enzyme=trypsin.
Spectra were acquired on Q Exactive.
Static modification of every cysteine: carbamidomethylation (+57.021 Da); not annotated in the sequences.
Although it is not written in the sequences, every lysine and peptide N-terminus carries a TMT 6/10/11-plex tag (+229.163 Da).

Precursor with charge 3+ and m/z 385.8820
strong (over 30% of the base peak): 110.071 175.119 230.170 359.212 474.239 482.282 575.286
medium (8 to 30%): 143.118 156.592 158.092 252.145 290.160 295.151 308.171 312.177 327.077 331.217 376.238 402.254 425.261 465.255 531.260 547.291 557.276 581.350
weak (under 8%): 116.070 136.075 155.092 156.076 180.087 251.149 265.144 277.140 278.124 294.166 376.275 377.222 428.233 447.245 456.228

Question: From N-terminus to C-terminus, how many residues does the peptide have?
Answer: 8 residues in total.

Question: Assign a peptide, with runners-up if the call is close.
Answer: EN[+0.9840]TVGLHR
Confidence: 0.99

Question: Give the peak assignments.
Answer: 175.12 [y1]; 312.18 [y2]; 156.59 [y2²⁺]; 425.26 [y3]; 482.28 [y4]; 581.35 [y5]; 359.21 [b1]; 474.24 [b2]; 575.29 [b3]; 158.09 [y1-NH3]; 294.17 [y2-H2O]; 295.15 [y2-NH3]; 465.26 [y4-NH3]; 456.23 [b2-H2O]; 557.28 [b3-H2O]; 331.22 [a1]; 547.29 [a3]; 251.15 [internal-LH]; 308.17 [internal-GLH]; 110.07 [imm H]; 230.17 [tag ion]

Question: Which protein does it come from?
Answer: Mitochondrial-processing peptidase subunit alpha (PMPCA, Q10713), residues 216 to 223.

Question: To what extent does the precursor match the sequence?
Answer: The mass error is -0.4 ppm, as the calculated m/z is 385.8822.